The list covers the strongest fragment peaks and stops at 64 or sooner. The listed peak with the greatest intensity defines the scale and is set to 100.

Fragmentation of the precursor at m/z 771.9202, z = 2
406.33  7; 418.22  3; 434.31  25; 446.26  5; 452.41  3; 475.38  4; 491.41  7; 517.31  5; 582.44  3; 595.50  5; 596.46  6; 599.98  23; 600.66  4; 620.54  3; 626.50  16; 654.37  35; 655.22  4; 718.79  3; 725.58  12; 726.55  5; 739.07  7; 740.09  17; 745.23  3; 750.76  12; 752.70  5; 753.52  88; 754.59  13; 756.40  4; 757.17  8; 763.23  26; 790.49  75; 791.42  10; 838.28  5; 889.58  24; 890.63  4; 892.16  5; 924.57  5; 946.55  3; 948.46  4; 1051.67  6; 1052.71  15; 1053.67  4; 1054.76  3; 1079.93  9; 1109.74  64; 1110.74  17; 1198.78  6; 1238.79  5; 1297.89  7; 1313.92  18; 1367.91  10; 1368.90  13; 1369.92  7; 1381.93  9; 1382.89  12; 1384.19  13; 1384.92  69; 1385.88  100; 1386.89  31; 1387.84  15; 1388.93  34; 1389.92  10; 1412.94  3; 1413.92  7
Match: [+304.2071]-EGYVPSNFVAR
Assignment confidence: 99%
Modified residues: a TMTpro tag on the N-terminus
Formula: C64[13C]7H108N16[15N]2O20
Monoisotopic mass: 1541.8163 Da
Backbone bonds with an ion: 8 of 10
Protein: Tyrosine-protein kinase Blk (BLK, P51451)
Protein positions: 105-115
Species: Homo sapiens
Residues whose order the peaks leave open: P5-N7
Labelled peaks:
406.33  7 "a1"; 418.22  3 "n/a"; 434.31  25 "b1"; 446.26  5 "n/a"; 452.41  3 "n/a"; 475.38  4 "y4-NH3"; 491.41  7 "b2"; 517.31  5 "n/a"; 582.44  3 "n/a"; 595.50  5 "n/a"; 596.46  6 "n/a"; 599.98  23 "n/a"; 600.66  4 "n/a"; 620.54  3 "n/a"; 626.50  16 "a3"; 654.37  35 "b3"; 655.22  4 "b3 13C"; 718.79  3 "n/a"; 725.58  12 "a4"; 726.55  5 "n/a"; 739.07  7 "n/a"; 740.09  17 "n/a"; 745.23  3 "n/a"; 750.76  12 "n/a"; 752.70  5 "n/a"; 753.52  88 "b4"; 754.59  13 "b4 13C"; 756.40  4 "n/a"; 757.17  8 "n/a"; 763.23  26 "precursor-H2O++"; 790.49  75 "y7"; 791.42  10 "y7 13C"; 838.28  5 "n/a"; 889.58  24 "y8"; 890.63  4 "y8 13C"; 892.16  5 "n/a"; 924.57  5 "n/a"; 946.55  3 "n/a"; 948.46  4 "n/a"; 1051.67  6 "b7"; 1052.71  15 "y9"; 1053.67  4 "y9 13C"; 1054.76  3 "n/a"; 1079.93  9 "n/a"; 1109.74  64 "y10"; 1110.74  17 "y10 13C"; 1198.78  6 "b8"; 1238.79  5 "n/a"; 1297.89  7 "b9"; 1313.92  18 "n/a"; 1367.91  10 "n/a"; 1368.90  13 "b10"; 1369.92  7 "b10 13C"; 1381.93  9 "n/a"; 1382.89  12 "n/a"; 1384.19  13 "n/a"; 1384.92  69 "n/a"; 1385.88  100 "n/a"; 1386.89  31 "n/a"; 1387.84  15 "n/a"; 1388.93  34 "n/a"; 1389.92  10 "n/a"; 1412.94  3 "n/a"; 1413.92  7 "n/a"

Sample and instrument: The specimen is from Homo sapiens. The sample: strain: Ramos; material: cells. The enzyme used for digestion was trypsin. Fragmentation technique: CID. Fragment m/z values are accurate only to about 0.5.